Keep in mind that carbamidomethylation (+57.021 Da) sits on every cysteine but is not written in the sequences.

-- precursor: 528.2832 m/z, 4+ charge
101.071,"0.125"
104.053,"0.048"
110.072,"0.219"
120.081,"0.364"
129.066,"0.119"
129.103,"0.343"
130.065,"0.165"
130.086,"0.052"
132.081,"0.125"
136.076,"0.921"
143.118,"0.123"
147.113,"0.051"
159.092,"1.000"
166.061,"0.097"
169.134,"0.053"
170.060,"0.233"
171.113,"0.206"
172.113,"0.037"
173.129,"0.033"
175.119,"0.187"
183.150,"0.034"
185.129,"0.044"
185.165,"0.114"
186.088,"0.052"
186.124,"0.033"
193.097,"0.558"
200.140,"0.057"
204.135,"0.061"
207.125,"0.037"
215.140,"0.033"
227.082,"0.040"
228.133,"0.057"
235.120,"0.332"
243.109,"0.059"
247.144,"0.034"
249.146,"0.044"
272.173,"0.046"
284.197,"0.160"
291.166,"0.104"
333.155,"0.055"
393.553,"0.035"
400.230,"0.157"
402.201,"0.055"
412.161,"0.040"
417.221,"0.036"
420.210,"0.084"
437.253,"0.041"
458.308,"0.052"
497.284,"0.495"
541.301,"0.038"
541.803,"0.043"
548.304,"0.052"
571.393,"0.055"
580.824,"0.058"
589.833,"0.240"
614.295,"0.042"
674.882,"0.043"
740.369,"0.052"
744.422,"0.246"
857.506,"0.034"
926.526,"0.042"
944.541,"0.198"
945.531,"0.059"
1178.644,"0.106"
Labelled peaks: 101.07 = int GA-CO, 110.07 = immonium H, 129.07 = int GA, 129.10 = y1-H2O, 130.09 = y1-NH3, 136.08 = immonium Y, 143.12 = int LG-CO, 147.11 = y1, 159.09 = immonium W, 171.11 = int LG, 186.09 = int AN, 186.12 = y2-H2O, 193.10 = a2, 200.14 = int NL-CO, 204.14 = y2, 207.13 = int PH-CO, 228.13 = int NL, 235.12 = int PH, 243.11 = int GAN, 284.20 = int LGL, 291.17 = y3, 393.55 = y11^3, 402.20 = y4-H2O, 420.21 = y4, 541.30 = y10^2, 541.80 = y10^2 isotope, 548.30 = y5, 580.82 = y11-H2O^2, 589.83 = y11^2, 674.88 = y13^2, 744.42 = y7, 857.51 = y8, 926.53 = y9-H2O, 944.54 = y9, 945.53 = y18^2, 1178.64 = y11
Rank 1: GYWGANLGLPHSLPVKESGK, probability 99%
Modified residues: none
Mass error: +1.4 ppm
Cleavages seen: 12 of 19
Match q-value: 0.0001
Protein match: Small ribosomal subunit protein uS5 (NCU06047, Q7S503)
Location: 152-171
Neutral mass: 2109.104 Da
Order not fixed by the main ion series: G1-Y2, W3-L7, G8-L9, P14-V15

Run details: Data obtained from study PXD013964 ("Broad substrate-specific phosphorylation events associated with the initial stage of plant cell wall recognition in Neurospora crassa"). Derived from Neurospora crassa. Conditions of this sample: strain: FGSC 2489; genotype: wild type; medium: Vogel's salts, pre-grown on 2% sucrose; treatment: D-galacturonic acid + L-rhamnose; dose: 1 mM each; time: 2 minute. The proteins were cleaved with trypsin. The measurements were made on Q Exactive.